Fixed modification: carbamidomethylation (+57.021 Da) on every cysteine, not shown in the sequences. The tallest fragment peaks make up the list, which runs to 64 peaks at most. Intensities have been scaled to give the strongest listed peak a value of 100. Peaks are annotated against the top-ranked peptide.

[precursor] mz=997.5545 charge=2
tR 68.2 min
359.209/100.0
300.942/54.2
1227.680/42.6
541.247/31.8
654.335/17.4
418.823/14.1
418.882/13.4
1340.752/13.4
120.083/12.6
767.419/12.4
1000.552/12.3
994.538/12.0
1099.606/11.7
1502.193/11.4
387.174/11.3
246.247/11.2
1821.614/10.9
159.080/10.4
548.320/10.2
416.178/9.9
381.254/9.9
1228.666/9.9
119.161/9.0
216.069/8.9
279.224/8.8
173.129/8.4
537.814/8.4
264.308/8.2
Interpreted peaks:
ion	m/z
y3 +PSR	359.21
y9	1000.55
y10 +V	1099.61
y12 +GA	1227.68
y13 +I	1340.75
b3 +[-17.0265]-QQF	387.17
b5 +PG	541.25
b6 +L	654.34
b7 +I	767.42
b10 +GAV	994.54
PGLI internal	381.25
F immonium	120.08
Candidate sequences:
  [-17.0265]-QQFPGLIGAVAEQVTIPSR (confidence 90%)
Monoisotopic mass: 1993.0633 Da | Precursor error: +15.6 ppm | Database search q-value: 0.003 | Protein's organism: Brochothrix thermosphacta

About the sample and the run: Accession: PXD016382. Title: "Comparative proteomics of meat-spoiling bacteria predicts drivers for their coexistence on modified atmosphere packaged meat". The sample: material: bacterial cells; medium: meat simulation medium; time: exponential growth phase. Digestion: trypsin. Fragmentation was carried out by HCD, with Q Exactive HF-X as the instrument.